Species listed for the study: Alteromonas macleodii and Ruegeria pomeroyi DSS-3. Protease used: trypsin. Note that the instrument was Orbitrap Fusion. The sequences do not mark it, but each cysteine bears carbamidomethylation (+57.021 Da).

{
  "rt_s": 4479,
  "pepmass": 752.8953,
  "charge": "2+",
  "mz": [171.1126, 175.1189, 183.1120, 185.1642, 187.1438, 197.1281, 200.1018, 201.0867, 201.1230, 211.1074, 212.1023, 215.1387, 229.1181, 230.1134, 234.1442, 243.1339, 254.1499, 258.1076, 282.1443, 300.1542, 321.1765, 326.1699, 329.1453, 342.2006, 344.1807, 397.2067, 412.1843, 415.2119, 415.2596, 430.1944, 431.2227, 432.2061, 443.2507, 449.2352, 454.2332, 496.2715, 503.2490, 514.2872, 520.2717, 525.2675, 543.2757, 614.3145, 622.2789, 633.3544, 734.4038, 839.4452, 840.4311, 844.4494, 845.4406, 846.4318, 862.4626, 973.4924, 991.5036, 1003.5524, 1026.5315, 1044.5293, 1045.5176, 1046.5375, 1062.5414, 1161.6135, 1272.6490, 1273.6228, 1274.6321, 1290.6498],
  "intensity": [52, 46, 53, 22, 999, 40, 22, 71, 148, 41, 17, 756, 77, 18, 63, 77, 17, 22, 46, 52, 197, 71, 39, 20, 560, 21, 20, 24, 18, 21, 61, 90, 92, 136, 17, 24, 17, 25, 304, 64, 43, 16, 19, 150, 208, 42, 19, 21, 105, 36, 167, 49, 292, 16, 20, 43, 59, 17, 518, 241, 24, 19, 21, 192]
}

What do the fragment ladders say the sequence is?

Precursor m/z 752.8953 at 2+ works out to 1503.776 Da neutral mass.

y ladder, read from the C-terminal end, beginning with water plus a proton (19.018):
y2 234.1442: +215.1264 = a mass that would fit K + S
y3 321.1765: +87.0323 = S
y4 449.2352: +128.0587 = Q
y5 520.2717: +71.0365 = A
y6 633.3544: +113.0827 = L/I
y7 734.4038: +101.0494 = T
y8 862.4626: +128.0588 = Q
y9 991.5036: +129.0410 = E
y10 1062.5414: +71.0378 = A
y11 1161.6135: +99.0721 = V
y12 1290.6498: +129.0363 = E
From the final y ion to the full peptide (MH+): 214.13 = a mass that would fit L/I + T

Beginning at a proton (1.007), read the b ions from the N-terminus:
b2 215.1387: +214.1314 = a mass that would fit L/I + T
b3 344.1807: +129.0420 = E
b4 443.2507: +99.0700 = V
b5 514.2872: +71.0365 = A

The steps fix [214.1314]EVAEQTLAQS[215.1264], where a mass stands for residues that they leave open. I and L are not distinguished.

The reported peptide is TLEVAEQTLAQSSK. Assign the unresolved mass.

TL weighs 214.132, for the gap of 214.1314.
SK weighs 215.127, for the gap of 215.1264.
The whole peptide comes to 1503.778 Da, against 1503.776 measured.

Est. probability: 99%
Peaks accounted for: 234.1442 [y2]; 321.1765 [y3]; 449.2352 [y4]; 520.2717 [y5]; 633.3544 [y6]; 734.4038 [y7]; 862.4626 [y8]; 991.5036 [y9]; 1062.5414 [y10]; 1161.6135 [y11]; 1290.6498 [y12]; 215.1387 [b2]; 344.1807 [b3]; 443.2507 [b4]; 514.2872 [b5]; 431.2227 [y4-H2O]; 432.2061 [y4-NH3]; 503.2490 [y5-NH3]; 844.4494 [y8-H2O]; 845.4406 [y8-NH3]; 973.4924 [y9-H2O]; 1044.5293 [y10-H2O]; 1045.5176 [y10-NH3]; 1272.6490 [y12-H2O]; 1273.6228 [y12-NH3]; 197.1281 [b2-H2O]; 326.1699 [b3-H2O]; 496.2715 [b5-H2O]; 187.1438 [a2]; 171.1126 [int. VA]; 200.1018 [int. AQ]; 201.0867 [int. AE]; 201.1230 [int. EV-CO]; 211.1074 [int. EV-H2O]; 212.1023 [int. QT-H2O]; 229.1181 [int. EV]; 230.1134 [int. QT]; 243.1339 [int. LE]; 258.1076 [int. EQ]; 282.1443 [int. EVA-H2O]; 300.1542 [int. EVA]; 329.1453 [int. AEQ]; 342.2006 [int. LEV]; 430.1944 [int. AEQT]; 1274.6321 [y12-NH3 iso1]